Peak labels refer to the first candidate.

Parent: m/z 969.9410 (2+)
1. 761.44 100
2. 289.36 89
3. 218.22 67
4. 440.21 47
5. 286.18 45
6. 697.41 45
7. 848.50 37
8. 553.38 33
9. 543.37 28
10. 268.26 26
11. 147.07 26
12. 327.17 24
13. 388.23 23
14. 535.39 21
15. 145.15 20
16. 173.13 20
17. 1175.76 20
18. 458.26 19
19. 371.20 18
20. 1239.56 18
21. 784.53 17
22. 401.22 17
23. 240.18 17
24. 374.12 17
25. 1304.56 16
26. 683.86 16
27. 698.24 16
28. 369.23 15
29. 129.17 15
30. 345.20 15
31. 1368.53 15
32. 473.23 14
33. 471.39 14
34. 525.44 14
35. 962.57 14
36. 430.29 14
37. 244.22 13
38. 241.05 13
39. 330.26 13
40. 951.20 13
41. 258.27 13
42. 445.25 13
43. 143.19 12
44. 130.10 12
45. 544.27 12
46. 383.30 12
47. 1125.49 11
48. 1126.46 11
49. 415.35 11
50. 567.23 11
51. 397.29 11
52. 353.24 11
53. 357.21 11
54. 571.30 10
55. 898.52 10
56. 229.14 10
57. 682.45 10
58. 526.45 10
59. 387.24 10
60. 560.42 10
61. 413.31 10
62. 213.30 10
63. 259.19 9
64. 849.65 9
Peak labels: y1+ +K at 147.07 | y2+ +A at 218.22 | y3+ +A at 289.36 | y4+ +V at 388.23 | y5+ +M(+15.99) at 535.39 | y7+ +PE at 761.44 | y8+ +S at 848.50 | y9+ +N at 962.57 | y10+ +M(+31.99) at 1125.49 | y11+ +N at 1239.56 | y12+ +E at 1368.53 | b2+ +AT at 173.13 | b3+ +I at 286.18 | b4+ +D at 401.22 | b5+ +G at 458.26 | b6+ +L at 571.30 | y1-H2O+ at 129.17 | b3-H2O+ at 268.26 | b4-H2O+ at 383.30 | b5-H2O+ at 440.21 | b6-H2O+ at 553.38 | b7-H2O+ at 682.45 | a2+ at 145.15 | a3+ at 258.27 | a5+ at 430.29 | a6+ at 543.37 | y8+ isotope at 849.65
First choice: ATIDGLENM(+31.99)NSPEM(+15.99)VAAK
Certainty: high
Formula: C78H131N21O32S2 | Error: -1.9 ppm | Share of listed intensity explained: 59% | Bond coverage: 15 of 17 | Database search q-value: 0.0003

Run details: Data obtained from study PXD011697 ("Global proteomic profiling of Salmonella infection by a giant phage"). Conditions of this sample: organism: Salmonella enterica serovar Typhimurium; material: cells; medium: M9CA medium with glucose. Proteins were proteolysed with trypsin. The data come from Orbitrap Fusion Lumos. Low-resolution MS/MS; allow 0.5 m/z on fragment masses.